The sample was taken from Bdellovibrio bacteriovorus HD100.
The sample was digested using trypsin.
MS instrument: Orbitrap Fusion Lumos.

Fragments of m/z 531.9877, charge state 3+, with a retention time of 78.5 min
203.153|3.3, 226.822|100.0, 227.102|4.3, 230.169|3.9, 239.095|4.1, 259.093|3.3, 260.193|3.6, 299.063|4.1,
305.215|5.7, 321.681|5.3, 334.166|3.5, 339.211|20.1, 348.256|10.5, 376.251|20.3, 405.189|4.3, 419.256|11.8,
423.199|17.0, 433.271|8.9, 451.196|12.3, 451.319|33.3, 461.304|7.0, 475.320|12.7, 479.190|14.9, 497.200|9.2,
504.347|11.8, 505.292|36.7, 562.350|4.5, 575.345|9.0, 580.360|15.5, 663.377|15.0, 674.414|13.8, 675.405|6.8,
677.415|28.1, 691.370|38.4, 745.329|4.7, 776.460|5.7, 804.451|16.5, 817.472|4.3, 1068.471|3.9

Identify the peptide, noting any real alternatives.
[TMTpro]-AEWILPEK[TMTpro] (0.99)

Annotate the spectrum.
int. PE: 227.102
cleaved tag: 305.215
y3++: 339.211
a1+: 348.256
b1+: 376.251
y1+: 451.319
b2+: 505.292
y2-H2O+: 562.350
y2+: 580.360
a3+: 663.377
y3+: 677.415
b3+: 691.370
a4+: 776.460
b4+: 804.451